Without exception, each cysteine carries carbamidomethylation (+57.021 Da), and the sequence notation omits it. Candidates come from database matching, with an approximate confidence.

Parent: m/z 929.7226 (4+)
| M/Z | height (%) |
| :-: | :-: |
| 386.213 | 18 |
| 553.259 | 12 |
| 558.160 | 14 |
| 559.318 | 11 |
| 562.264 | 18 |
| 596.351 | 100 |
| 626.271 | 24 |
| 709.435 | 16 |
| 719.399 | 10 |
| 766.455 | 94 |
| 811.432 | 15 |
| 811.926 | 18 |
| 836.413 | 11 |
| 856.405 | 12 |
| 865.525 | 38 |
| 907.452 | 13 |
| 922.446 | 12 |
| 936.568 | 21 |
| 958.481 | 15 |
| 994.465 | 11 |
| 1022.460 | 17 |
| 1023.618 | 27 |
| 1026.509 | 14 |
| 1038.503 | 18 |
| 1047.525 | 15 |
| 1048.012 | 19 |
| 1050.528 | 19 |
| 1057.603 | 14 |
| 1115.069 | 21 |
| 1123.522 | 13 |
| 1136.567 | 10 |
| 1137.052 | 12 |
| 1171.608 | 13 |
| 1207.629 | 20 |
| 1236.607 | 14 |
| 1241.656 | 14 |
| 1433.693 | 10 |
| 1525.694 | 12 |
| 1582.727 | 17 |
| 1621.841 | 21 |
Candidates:
- RPPCDPLADTIDSSGPSLTLPNGGCLSAVGLPLGPGR with an M+1 precursor (good, 90%)
Modifications: only the fixed ones | Elemental formula: C158H260N46O53S2 | Share of listed intensity explained: 65% | From protein: Histone-lysine N-methyltransferase EHMT2 (EHMT2, Q96KQ7) | Taxon: Homo sapiens | Order taken from the database: R1-D5, P6-L7, D12-S14, P16-L20, P21-S27, P32-L33, G34-R37
Fragment annotation: [(386.213, "y_4"), (553.259, "b_10-H2O++"), (562.264, "b_10++"), (596.351, "y_6"), (626.271, "b_5"), (709.435, "y_7"), (766.455, "y_8"), (811.432, "y_17++"), (811.926, "y_17++ M+1"), (836.413, "b_7"), (865.525, "y_9"), (907.452, "b_8"), (936.568, "y_10"), (1022.460, "b_9"), (1038.503, "b_20-H2O++"), (1047.525, "b_20++"), (1123.522, "b_10"), (1236.607, "b_11"), (1525.694, "b_14"), (1582.727, "b_15"), (1621.841, "y_17")]

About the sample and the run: Biological source: Homo sapiens. Experimental condition: strain: NB4; material: cells; medium: RPMI-1640; method: label-free nanoLC-MS/MS, Q Exactive, Top10 HCD. The enzyme used for digestion was trypsin. MS2 fragmentation method: HCD.